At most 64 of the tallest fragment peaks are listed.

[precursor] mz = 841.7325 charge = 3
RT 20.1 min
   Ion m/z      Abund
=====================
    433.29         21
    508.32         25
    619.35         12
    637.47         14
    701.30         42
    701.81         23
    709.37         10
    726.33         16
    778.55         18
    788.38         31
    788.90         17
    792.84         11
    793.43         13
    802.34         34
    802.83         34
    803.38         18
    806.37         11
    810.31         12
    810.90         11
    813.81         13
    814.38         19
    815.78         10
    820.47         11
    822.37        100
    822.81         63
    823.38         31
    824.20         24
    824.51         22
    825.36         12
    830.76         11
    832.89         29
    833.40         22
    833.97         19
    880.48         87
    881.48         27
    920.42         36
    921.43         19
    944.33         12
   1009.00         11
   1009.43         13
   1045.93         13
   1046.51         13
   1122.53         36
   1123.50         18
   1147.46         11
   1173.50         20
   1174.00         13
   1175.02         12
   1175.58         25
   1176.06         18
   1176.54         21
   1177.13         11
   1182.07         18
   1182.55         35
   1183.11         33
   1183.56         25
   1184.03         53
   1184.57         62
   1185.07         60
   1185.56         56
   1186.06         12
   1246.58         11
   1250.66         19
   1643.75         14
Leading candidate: [TMTpro]-QNGSNDSDRYSDNEEGK[TMTpro] (0.90)
PTMs: a TMTpro tag on the N-terminus and a TMTpro tag on K17
Elemental formula: C89[13C]14H161N27[15N]4O42
Error: -0.4 ppm
Intensity explained: 34%
Cleavages seen: 6 of 16
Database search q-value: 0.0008
Organism: Homo sapiens
Precursor neutral mass: 2522.176 Da
What each peak is: b(1) (433.29); y(2) (508.32); y(3)-H2O (619.35); y(3) (637.47); y(9)²⁺ (701.30); b(5)-NH3 (788.38); y(11)²⁺ (802.34); b(12)²⁺ (822.37); y(5) (880.48); y(5) iso1 (881.48); b(6) (920.42); b(6) iso1 (921.43); b(14)²⁺ (944.33); y(16)²⁺ (1045.93); b(8) (1122.53); b(8) iso1 (1123.50); b(12) (1643.75)

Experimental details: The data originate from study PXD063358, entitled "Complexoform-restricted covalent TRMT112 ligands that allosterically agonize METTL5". The sample analysed here came from Homo sapiens. The proteins underwent trypsin digestion. Fragmentation method: CID. Fragment m/z values are accurate only to about 0.5.